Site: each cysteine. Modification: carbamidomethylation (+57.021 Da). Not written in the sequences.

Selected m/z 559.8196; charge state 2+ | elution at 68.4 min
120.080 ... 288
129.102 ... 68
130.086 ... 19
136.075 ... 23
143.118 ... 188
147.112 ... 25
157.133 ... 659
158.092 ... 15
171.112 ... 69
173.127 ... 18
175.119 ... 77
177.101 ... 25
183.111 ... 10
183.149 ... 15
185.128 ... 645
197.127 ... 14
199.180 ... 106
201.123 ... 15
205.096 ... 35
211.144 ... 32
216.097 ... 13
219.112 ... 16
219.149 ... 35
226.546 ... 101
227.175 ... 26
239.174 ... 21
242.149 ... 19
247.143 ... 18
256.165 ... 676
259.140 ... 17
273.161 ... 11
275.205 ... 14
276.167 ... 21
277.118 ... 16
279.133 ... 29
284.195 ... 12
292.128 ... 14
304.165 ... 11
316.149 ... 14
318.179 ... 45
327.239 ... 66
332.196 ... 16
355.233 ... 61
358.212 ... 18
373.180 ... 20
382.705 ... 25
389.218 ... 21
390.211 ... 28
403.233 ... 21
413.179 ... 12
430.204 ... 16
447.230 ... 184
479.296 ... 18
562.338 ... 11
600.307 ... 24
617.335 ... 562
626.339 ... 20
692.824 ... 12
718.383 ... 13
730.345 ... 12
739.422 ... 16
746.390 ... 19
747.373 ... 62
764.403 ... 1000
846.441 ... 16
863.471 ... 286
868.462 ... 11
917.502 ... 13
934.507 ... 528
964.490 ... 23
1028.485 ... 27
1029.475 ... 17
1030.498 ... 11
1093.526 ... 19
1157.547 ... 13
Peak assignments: 175.119 y1+; 276.167 y2+; 390.211 y3+; 447.230 y4+; 617.335 y6+; 764.403 y7+; 382.705 y7++; 863.471 y8+; 934.507 y9+; 185.128 b2+; 256.165 b3+; 355.233 b4+; 158.092 y1-NH3+; 259.140 y2-NH3+; 373.180 y3-NH3+; 430.204 y4-NH3+; 600.307 y6-NH3+; 746.390 y7-H2O+; 747.373 y7-NH3+; 846.441 y8-NH3+; 157.133 a2+; 327.239 a4+; 143.118 int(AV-CO); 171.112 int(AV); 177.101 int(FG-CO); 205.096 int(FG); 216.097 int(NT); 219.149 int(VF-CO); 247.143 int(VF); 284.195 int(IAV); 304.165 int(VFG); 318.179 int(AVF); 120.080 imm. F
Match: AIAVFGLGNTR - firm, 99%
Theoretical neutral mass: 1117.6244 Da; Precursor mass error: +0.2 ppm; Explained intensity: 86%; Bonds covered: 8 of 10; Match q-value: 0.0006; Source protein: 4Fe-4S dicluster domain-containing protein (CBS1_01710, A0ABX5QQC3); Residues: 456-466

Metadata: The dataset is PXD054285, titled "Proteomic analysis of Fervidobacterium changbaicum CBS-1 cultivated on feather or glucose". The sample was obtained from Fervidobacterium changbaicum. The sample: strain: CBS-1; genome: CP026721. enzyme=trypsin. Acquired on Orbitrap Exploris 480.